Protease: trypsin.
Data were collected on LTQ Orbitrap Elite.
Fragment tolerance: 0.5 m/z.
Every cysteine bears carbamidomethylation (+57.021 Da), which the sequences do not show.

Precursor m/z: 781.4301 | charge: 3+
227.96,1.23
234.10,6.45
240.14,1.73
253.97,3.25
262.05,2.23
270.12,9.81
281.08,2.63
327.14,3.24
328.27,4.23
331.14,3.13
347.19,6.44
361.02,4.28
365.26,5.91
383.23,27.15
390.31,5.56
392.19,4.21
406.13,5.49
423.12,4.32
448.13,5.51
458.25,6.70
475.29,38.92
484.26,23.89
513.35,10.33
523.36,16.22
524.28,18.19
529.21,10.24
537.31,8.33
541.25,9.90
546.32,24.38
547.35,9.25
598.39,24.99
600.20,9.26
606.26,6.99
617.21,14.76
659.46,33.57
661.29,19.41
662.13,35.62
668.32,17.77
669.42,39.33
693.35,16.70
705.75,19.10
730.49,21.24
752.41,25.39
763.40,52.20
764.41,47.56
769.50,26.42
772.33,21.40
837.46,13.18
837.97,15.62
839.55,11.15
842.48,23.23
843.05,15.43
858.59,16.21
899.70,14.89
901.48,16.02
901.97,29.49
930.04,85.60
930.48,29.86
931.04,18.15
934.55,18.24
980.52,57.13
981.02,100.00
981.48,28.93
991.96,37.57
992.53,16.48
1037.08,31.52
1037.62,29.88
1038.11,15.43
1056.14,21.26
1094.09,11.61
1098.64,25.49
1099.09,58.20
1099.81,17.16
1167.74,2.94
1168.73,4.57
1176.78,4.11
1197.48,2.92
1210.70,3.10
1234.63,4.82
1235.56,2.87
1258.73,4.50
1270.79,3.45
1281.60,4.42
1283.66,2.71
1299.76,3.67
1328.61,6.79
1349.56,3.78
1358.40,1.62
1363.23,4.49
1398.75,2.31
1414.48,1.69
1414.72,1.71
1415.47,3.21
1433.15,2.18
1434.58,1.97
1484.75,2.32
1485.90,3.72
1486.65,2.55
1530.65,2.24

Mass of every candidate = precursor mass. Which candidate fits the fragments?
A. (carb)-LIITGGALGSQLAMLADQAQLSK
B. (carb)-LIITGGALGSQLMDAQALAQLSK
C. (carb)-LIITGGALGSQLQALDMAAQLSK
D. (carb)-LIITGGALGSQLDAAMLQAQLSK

It is B, (carb)-LIITGGALGSQLMDAQALAQLSK.

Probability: 90%
Ions assigned: y2 at 234.10, y3 at 347.19, y4 at 475.29, y5 at 546.32, y6 at 659.46, y7 at 730.49, y8 at 858.59, y14²⁺ at 752.41, y16²⁺ at 837.46, y18²⁺ at 901.97, y19²⁺ at 930.04, y20²⁺ at 980.52, y21²⁺ at 1037.08, y22²⁺ at 1094.09, b2 at 270.12, b3 at 383.23, b4 at 484.26, b5 at 541.25, b6 at 598.39, b7 at 669.42, b9 at 839.55, b12 at 1167.74, b15 at 1484.75, b17²⁺ at 842.48, b19²⁺ at 934.55, b22²⁺ at 1098.64, y4-NH3 at 458.25, y5-NH3 at 529.21, y13-H2O at 1398.75, b3-H2O at 365.26, b5-H2O at 523.36, a5 at 513.35, y5+i at 547.35